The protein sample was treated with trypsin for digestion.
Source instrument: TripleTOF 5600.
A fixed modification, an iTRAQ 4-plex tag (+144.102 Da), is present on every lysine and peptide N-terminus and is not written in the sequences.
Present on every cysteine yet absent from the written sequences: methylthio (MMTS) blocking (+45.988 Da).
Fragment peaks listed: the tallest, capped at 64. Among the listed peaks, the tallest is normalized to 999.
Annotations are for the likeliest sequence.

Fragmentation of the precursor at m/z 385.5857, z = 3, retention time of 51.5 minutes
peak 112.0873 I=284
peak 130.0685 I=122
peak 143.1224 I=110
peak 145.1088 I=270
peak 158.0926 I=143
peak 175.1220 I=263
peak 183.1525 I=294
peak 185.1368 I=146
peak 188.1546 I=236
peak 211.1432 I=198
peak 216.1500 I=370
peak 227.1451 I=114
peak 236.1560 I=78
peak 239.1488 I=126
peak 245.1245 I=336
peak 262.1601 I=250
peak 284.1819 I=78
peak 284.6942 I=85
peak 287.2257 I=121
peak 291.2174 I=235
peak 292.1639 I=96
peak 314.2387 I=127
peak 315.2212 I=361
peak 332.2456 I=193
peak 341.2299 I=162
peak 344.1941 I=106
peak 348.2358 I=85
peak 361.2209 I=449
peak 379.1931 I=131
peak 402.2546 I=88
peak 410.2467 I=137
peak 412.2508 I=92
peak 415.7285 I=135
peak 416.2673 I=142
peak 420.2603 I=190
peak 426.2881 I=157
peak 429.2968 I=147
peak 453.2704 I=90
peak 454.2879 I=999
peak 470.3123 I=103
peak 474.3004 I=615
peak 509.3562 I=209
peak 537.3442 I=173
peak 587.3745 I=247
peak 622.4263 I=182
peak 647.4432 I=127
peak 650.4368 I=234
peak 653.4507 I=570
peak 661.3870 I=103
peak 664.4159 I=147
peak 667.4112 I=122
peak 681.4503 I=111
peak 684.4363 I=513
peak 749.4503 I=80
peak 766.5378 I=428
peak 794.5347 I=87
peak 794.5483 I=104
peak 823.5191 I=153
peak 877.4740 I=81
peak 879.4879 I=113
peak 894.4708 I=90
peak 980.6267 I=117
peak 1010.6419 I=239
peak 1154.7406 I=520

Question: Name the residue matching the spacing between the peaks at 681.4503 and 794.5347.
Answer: Peak-to-peak difference 113.0844; matches leucine or isoleucine (L/I), residue mass 113.0841.

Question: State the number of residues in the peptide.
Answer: The peptide is 9 residues long.

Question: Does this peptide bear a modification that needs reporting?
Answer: No modifications to list.

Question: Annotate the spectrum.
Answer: 175.1220 [y1 +R], 361.2209 [y3 +VS], 474.3004 [y4 +L], 684.4363 [y6 +PI], 470.3123 [y8^2+ +VR], 216.1500 [b1 +A], 681.4503 [b5], 341.2299 [b5^2+], 794.5347 [b6 +L], 980.6267 [b8 +VS], 158.0926 [y1-17], 245.1245 [y2-17], 344.1941 [y3-17], 667.4112 [y6-17], 823.5191 [y7-17], 454.2879 [b3-17], 664.4159 [b5-17], 188.1546 [a1], 766.5378 [a6], 1154.7406 [precursor], 112.0873 [immonium R-17], 145.1088 [cleaved tag]

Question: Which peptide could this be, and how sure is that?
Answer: AVRPILVSR, 99%

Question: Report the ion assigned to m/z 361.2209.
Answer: m/z 361.2209: y3, the last 3 residues (VSR), charge 1+.